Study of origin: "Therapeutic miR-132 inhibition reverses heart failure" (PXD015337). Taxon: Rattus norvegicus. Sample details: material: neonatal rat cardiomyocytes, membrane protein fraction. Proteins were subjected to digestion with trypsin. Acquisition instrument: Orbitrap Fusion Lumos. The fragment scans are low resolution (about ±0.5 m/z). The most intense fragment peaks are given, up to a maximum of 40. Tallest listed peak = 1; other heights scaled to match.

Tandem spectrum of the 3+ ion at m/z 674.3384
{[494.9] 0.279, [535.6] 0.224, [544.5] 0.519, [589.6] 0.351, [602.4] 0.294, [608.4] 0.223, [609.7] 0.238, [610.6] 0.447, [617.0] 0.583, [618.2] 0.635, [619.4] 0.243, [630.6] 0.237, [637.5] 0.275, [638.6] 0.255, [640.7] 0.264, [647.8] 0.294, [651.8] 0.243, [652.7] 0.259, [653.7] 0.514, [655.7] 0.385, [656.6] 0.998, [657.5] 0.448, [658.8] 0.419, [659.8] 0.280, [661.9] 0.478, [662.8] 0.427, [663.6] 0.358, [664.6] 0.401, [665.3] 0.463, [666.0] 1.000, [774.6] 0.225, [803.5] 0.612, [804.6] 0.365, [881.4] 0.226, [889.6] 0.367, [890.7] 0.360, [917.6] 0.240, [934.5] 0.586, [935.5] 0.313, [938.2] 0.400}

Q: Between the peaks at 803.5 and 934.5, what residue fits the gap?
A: Taking the difference yields 131.0, in agreement with methionine (M), residue mass 131.0.

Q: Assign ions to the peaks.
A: y5 (618.2) | y7 +NA (803.5) | y8 +M (934.5) | y11^2 +QAV (617.0) | y12^2 +A (652.7) | y14^2 +ED (774.6) | b8 (917.6) | b9^2 +A (494.9) | b10^2 +V (544.5) | b11^2 +M (609.7) | b16^2 (881.4) | b17^2 +I (938.2) | b10-H2O^2 (535.6) | y7 isotope (804.6) | y8 isotope (935.5)

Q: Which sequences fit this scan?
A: FKTPEDAQAVMNAQTEIK
Match probability: 99%

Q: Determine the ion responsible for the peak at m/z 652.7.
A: The peak at m/z 652.7 is assigned to y12^2, which represents the last 12 residues (AQAVMNAQTEIK), charge 2+.